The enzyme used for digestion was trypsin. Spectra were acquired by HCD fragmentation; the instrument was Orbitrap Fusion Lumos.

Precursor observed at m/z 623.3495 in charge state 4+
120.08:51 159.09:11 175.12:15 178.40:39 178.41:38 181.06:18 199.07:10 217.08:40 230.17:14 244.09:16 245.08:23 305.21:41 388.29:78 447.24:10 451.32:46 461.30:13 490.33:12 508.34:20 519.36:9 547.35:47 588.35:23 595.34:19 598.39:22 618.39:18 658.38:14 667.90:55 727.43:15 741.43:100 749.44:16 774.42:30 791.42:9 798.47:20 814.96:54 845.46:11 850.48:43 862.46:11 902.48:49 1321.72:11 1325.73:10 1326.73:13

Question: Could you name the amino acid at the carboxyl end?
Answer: R, arginine.

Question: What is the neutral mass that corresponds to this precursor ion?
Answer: 2489.369 Da, from (m/z − 1.00728) × 4.

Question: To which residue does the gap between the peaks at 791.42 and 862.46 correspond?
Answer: Gap: 71.04 | Match: alanine (A) | Residue mass: 71.04

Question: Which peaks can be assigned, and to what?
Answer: {"175.12": "y1 +R", "588.35": "y5", "774.42": "y6 +W", "845.46": "y7 +A", "902.48": "y8 +G", "667.90": "y9 2+ +K(tmtpro)", "741.43": "y10 2+ +F", "814.96": "y11 2+ +F", "850.48": "y12 2+ +A", "749.44": "y15 3+ +GGK(tmtpro)", "245.08": "b2 +DE", "791.42": "b5 +GGK(tmtpro)", "862.46": "b6 +A", "217.08": "a2", "244.09": "internal EGG", "490.33": "internal GK(tmtpro)", "547.35": "internal GGK(tmtpro)", "618.39": "internal GGK(tmtpro)A", "120.08": "imm. F", "159.09": "imm. W", "305.21": "cleaved tag"}

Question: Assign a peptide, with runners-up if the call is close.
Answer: {"DEGGK(tmtpro)AFFK(tmtpro)GAWSNVLR": "99%"}

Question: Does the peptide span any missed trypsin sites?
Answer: 2: after K5 and K9.